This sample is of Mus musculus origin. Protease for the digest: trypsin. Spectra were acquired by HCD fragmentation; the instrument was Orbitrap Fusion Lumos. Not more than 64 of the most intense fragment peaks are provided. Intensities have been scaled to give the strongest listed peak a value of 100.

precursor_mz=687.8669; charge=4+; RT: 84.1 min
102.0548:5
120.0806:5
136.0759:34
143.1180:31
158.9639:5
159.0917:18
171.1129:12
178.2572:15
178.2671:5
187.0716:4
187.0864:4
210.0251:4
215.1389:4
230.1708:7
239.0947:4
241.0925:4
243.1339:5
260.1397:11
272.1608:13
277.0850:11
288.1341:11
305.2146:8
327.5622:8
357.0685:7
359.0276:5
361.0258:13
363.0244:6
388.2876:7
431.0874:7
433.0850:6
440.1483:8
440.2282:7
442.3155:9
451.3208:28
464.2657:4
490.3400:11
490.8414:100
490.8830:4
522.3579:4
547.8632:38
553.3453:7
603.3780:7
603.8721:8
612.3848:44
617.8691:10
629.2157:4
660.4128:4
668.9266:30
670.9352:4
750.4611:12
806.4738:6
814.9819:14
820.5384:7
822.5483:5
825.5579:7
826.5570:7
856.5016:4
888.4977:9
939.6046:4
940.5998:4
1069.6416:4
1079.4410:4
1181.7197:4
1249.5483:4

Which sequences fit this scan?
GITWGEDTLM[Oxidation]EYLENPK[TMTpro]K[TMTpro]
Posterior probability: 0.99

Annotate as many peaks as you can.
451.3208 y1 +K[TMTpro]; 442.3155 y2^2 +K[TMTpro]; 490.8414 y3^2 +P; 327.5622 y3^3; 547.8632 y4^2 +N; 612.3848 y5^2 +E; 668.9266 y6^2 +L; 750.4611 y7^2 +Y; 814.9819 y8^2 +E; 888.4977 y9^2 +M[Oxidation]; 171.1129 b2 +GI; 272.1608 b3 +T; 1249.5483 b11; 603.3780 y5-H2O^2; 603.8721 y5-NH3^2; 660.4128 y6-NH3^2; 806.4738 y8-NH3^2; 856.5016 y9-CH4SO^2; 440.2282 b4-H2O; 143.1180 a2; 187.0716 int(GE); 215.1389 int(IT); 243.1339 int(LE); 260.1397 int(TW-CO); 277.0850 int(M[Oxidation]E); 288.1341 int(TW); 440.1483 int(M[Oxidation]EY); 102.0548 imm(E); 136.0759 imm(Y); 159.0917 imm(W); 305.2146 whole tag

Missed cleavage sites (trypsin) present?
The peptide has 1, after K17.

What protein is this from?
Cytochrome c, somatic (Cycs, P62897), residues 57 to 74.

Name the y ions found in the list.
y1, y2, y3, y4, y5, y6, y7, y8 and y9.